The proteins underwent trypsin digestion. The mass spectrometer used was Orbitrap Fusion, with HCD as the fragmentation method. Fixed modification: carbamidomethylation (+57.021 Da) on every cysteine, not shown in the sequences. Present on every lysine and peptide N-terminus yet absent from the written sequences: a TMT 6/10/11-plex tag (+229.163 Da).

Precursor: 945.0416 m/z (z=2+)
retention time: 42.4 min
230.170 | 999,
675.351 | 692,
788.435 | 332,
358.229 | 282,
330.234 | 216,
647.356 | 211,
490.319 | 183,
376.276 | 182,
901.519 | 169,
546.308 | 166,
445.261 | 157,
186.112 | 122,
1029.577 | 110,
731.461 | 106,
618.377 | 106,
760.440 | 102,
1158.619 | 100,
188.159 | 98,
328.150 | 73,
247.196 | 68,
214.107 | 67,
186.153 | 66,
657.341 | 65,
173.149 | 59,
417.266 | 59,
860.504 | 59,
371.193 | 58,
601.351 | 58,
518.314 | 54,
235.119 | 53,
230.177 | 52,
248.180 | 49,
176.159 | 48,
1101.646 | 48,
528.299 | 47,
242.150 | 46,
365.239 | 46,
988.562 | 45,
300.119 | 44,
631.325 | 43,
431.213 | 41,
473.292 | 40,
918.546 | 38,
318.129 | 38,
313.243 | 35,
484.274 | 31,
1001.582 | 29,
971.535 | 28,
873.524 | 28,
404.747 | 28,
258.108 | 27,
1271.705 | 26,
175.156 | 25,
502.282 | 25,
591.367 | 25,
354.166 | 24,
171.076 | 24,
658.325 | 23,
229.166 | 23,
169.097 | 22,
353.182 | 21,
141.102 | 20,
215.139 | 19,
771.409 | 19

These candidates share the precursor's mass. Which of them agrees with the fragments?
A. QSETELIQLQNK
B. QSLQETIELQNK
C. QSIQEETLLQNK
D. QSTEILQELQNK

Chosen: D (QSTEILQELQNK).

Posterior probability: 0.99
Matched peaks:
| m/z | ion |
|---|---|
| 230.170 | whole tag |
| 242.150 | int. LQ |
| 258.108 | int. QE |
| 300.119 | int. STE-H2O |
| 318.129 | int. STE |
| 330.234 | a1 |
| 353.182 | int. LQE-H2O |
| 358.229 | b1 |
| 371.193 | int. LQE |
| 376.276 | y1 |
| 417.266 | a2 |
| 431.213 | int. STEI |
| 445.261 | b2 |
| 473.292 | y2-NH3 |
| 484.274 | int. EILQ |
| 490.319 | y2 |
| 518.314 | a3 |
| 528.299 | b3-H2O |
| 546.308 | b3 |
| 601.351 | y3-NH3 |
| 618.377 | y3 |
| 647.356 | a4 |
| 657.341 | b4-H2O |
| 658.325 | b4-NH3 |
| 675.351 | b4 |
| 731.461 | y4 |
| 760.440 | a5 |
| 771.409 | b5-NH3 |
| 788.435 | b5 |
| 860.504 | y5 |
| 873.524 | a6 |
| 901.519 | b6 |
| 971.535 | y6-NH3 |
| 988.562 | y6 |
| 1001.582 | a7 |
| 1029.577 | b7 |
| 1101.646 | y7 |
| 1158.619 | b8 |
| 1271.705 | b9 |